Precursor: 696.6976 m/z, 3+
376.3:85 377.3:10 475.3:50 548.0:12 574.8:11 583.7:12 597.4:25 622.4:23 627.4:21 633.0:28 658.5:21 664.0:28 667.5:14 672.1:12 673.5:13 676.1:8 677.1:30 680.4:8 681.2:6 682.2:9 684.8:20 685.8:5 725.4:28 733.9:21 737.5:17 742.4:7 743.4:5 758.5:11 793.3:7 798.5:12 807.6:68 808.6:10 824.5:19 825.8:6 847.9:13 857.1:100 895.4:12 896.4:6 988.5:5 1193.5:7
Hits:
1) [+229.1629]-QS[+79.9663]SLPGTGGVASDFVK[+229.1629] (weak, 50%)
2) [+229.1629]-QSS[+79.9663]LPGTGGVASDFVK[+229.1629] (very weak, 35%)
Too few site-determining ions to place the modification firmly.
Protein match: Serine/threonine-protein kinase WNK2 (Wnk2, Q3UH66) | Protein's organism: Mus musculus | Neutral mass: 2087.071 Da
Marked peaks (top candidate): 376.3 y_1, 377.3 y_1 isotope, 475.3 y_2, 548.0 b_9 2+, 583.7 b_11-H3PO4 2+, 597.4 b_10 2+, 622.4 y_3, 627.4 b_4-H3PO4 or b_12-H3PO4 2+, 633.0 b_11 2+, 664.0 p-H3PO4 3+, 667.5 b_12-H2O 2+, 673.5 y_12-H2O 2+, 682.2 y_12 2+, 684.8 b_13-H3PO4 2+, 725.4 b_4, 733.9 b_13 2+, 737.5 y_4, 758.5 b_14-H3PO4 2+, 798.5 b_14-H2O 2+, 807.6 b_14 2+, 824.5 y_5, 847.9 b_15-H2O 2+, 857.1 b_15 2+, 895.4 y_6, 896.4 y_6 isotope, 1193.5 b_10

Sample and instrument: The sample under study is from Mus musculus. Sample conditions: material: striatum; treatment: L-DOPA; extract: phosphopeptide enrichment (Fe-NTA). Digestion enzyme: trypsin. Measured on Orbitrap Fusion (CID). Expect fragment mass errors of up to 0.5 m/z.